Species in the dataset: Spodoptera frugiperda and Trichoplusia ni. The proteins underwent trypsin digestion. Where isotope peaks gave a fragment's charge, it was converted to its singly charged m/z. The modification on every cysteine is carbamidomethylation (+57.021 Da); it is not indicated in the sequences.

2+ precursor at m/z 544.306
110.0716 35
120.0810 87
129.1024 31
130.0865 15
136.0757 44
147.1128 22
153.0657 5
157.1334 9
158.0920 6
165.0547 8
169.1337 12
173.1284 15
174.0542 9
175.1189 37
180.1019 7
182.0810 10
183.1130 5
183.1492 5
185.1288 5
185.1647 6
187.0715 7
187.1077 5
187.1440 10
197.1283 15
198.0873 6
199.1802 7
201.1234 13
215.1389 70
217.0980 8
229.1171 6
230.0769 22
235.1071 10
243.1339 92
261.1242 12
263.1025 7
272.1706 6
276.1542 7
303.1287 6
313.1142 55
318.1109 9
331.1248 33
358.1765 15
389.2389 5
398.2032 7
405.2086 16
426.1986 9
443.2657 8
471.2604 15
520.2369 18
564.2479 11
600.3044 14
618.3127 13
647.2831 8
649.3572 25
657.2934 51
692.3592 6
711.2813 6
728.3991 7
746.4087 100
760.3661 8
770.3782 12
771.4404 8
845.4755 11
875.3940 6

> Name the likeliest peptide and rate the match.
IEVPPYIEK
Match confidence: 99%

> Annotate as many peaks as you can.
y1-H2O	129.1024
y1-NH3	130.0865
Imm-Y	136.0757
y1	147.1128
a2	215.1389
b2	243.1339
y2	276.1542
internal PPY	358.1765
y3	389.2389
internal PPYI	471.2604
internal PPYIE	600.3044
y5	649.3572
y6-H2O	728.3991
y6	746.4087
y7	845.4755